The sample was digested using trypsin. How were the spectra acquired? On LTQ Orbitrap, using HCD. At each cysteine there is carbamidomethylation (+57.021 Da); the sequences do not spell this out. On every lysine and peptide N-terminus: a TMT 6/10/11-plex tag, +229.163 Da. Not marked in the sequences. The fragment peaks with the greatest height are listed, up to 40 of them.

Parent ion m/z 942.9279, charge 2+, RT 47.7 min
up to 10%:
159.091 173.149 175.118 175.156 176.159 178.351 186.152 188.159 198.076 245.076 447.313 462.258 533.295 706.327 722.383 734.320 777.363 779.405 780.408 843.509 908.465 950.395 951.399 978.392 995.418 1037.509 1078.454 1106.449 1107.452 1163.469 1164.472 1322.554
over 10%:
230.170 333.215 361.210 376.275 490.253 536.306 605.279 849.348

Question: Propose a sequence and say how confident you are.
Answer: MEDEDEQGWCK
Probability: 0.99
Other possibilities: none close

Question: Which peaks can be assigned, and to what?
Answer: 159.091 = imm W, 230.170 = cleaved tag, 245.076 = int(ED), 333.215 = a(1), 361.210 = b(1), 376.275 = y(1), 462.258 = a(2), 490.253 = b(2), 536.306 = y(2), 605.279 = b(3), 706.327 = a(4), 722.383 = y(3), 734.320 = b(4), 779.405 = y(4), 780.408 = y(4) M+1, 849.348 = b(5), 950.395 = a(6), 951.399 = a(6) M+1, 978.392 = b(6), 1078.454 = a(7), 1106.449 = b(7), 1107.452 = b(7) M+1, 1163.469 = b(8), 1164.472 = b(8) M+1

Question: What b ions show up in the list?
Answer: b1, b2, b3, b4, b5, b6, b7 and b8.

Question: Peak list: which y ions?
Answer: y1, y2, y3 and y4.

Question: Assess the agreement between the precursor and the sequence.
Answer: theoretical_mz=942.9290; error=-1.2 ppm.

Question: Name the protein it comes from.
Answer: Protein kinase C and casein kinase substrate in neurons protein 2 (PACSIN2, Q9UNF0, Homo sapiens), residues 456 to 466.